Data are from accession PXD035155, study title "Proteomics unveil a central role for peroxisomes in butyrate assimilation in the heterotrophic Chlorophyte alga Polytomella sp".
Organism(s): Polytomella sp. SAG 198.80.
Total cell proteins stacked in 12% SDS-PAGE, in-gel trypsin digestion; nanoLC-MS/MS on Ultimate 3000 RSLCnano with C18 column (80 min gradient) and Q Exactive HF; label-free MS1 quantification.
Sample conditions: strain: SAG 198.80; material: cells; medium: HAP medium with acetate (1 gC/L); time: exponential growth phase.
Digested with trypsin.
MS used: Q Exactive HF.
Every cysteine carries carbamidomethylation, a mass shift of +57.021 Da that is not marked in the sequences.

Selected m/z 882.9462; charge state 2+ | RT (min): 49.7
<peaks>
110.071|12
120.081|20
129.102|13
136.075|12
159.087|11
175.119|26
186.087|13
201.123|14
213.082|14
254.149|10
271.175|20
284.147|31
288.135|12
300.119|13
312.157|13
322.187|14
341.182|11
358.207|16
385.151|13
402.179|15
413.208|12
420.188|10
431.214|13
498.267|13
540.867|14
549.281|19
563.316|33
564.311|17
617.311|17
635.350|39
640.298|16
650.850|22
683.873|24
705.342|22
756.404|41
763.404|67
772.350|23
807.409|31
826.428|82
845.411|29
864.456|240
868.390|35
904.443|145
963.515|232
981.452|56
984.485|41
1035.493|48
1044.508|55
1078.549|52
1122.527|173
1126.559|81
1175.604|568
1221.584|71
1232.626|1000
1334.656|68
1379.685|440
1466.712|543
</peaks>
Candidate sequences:
- GAGLSFGPDVTQAFLER: 0.99
Modified residues: none; Formula: C79H121N21O25; Precursor mass error: -3.6 ppm; Explained intensity: 71%; Protein: Serine/threonine-protein phosphatase (PPAR00522_LOCUS8687, A0A7S0YER0); Protein positions: 266-282; Order not shown by the fragments: G1-G3, F14-E16
Peak assignments: imm. F (120.08); y1 (175.12); b3 (186.09); internal-LS (201.12); internal-PDV (312.16); y4 (564.31); y5 (635.35); y6 (763.40); y7 (864.46); y8 (963.52); b11-18 (984.49); y9 (1078.55); y10 (1175.60); y11 (1232.63); y12 (1379.69); y13 (1466.71)